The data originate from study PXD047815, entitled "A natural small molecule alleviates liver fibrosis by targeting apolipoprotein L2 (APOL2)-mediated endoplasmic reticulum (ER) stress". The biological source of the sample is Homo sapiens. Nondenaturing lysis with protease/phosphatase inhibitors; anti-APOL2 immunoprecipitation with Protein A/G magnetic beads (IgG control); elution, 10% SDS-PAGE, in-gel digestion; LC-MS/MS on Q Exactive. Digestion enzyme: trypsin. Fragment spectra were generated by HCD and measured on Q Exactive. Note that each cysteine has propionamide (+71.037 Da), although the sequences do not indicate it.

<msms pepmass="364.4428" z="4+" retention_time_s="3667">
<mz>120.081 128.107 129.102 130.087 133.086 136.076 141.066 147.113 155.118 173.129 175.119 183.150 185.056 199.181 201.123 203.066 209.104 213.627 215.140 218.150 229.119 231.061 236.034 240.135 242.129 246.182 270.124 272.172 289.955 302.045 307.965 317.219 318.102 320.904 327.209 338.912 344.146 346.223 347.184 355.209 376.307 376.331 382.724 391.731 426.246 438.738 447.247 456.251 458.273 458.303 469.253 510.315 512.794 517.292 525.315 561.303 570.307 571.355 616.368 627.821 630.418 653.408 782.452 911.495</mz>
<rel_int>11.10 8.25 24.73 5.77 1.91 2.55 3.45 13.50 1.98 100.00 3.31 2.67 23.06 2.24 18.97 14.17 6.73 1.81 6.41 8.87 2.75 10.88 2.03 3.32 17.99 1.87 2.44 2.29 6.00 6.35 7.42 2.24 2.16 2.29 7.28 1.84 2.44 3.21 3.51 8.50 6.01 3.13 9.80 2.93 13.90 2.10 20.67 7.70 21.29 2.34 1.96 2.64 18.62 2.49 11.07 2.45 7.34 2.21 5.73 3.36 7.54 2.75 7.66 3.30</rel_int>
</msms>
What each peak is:
129.102 → y1-H2O
130.087 → y1-NH3
147.113 → y1
173.129 → a2
201.123 → b2
203.066 → int DD-CO
209.104 → int AH
213.627 → y4++
218.150 → y2
229.119 → int ID
231.061 → int DD
327.209 → y6++
344.146 → int IDD
355.209 → y3
382.724 → y7-H2O++
391.731 → y7++
426.246 → y4
447.247 → y8-H2O++
456.251 → y8++
512.794 → y9++
525.315 → y5
561.303 → y10-H2O++
570.307 → y10++
627.821 → y11++
653.408 → y6
782.452 → y7
911.495 → y8
Proposed sequence: SIDDLEEKVAHAK (99%)
Modified residues: none | Elemental formula: C62H103N17O23 | Mass error: +0.6 ppm | Explained intensity: 64% | Cleavages seen: 11 of 12 | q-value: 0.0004 | Precursor neutral mass: 1453.742 Da | Stretches of unproven order: S1-I2